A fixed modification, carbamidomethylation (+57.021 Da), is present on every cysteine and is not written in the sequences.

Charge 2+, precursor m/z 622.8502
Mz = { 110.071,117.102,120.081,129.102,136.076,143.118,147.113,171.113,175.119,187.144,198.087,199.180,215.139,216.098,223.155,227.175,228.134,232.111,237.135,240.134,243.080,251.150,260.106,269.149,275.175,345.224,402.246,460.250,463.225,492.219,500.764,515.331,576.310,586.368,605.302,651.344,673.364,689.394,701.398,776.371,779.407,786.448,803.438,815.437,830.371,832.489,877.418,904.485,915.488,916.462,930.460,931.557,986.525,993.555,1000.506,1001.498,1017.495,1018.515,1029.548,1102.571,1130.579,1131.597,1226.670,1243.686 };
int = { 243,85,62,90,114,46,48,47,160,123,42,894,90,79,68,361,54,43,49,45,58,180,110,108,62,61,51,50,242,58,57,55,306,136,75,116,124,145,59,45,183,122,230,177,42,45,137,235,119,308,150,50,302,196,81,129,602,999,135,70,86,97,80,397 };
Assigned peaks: 175.119 is y1+ +R, 463.225 is y4+ +SSN, 576.310 is y5+ +L, 689.394 is y6+ +L, 803.438 is y7+ +N, 904.485 is y8+ +T, 227.175 is b2+ +IL, 1001.498 is y9-NH3+, 500.764 is y9-H2O++, 199.180 is a2+, 198.087 is internal NT-H2O, 216.098 is internal NT, 228.134 is internal LN
Best hit: ILNTNLLSSNR
Probability correct: 99%
PTMs: none | Formula: C52H93N17O18 | Explained intensity: 30% | Cleavages seen: 7 of 10 | Stretches of unproven order: S8-N10

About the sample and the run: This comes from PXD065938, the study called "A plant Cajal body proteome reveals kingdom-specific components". Sample: Nicotiana benthamiana. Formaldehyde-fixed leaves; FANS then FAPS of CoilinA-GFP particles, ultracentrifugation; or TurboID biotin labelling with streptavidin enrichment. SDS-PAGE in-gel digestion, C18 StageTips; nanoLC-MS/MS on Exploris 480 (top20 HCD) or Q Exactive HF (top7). Sample details: material: leaf nuclear fractions and isolated Cajal bodies; extract: fluorescence-activated sorted nuclei and particles, crosslink reversed; method: label-free, Orbitrap Exploris 480, top20 HCD; pooled peak list. The peptides come from proteins digested with trypsin. Fragment peaks have been charge-reduced to 1+ wherever their charge could be determined.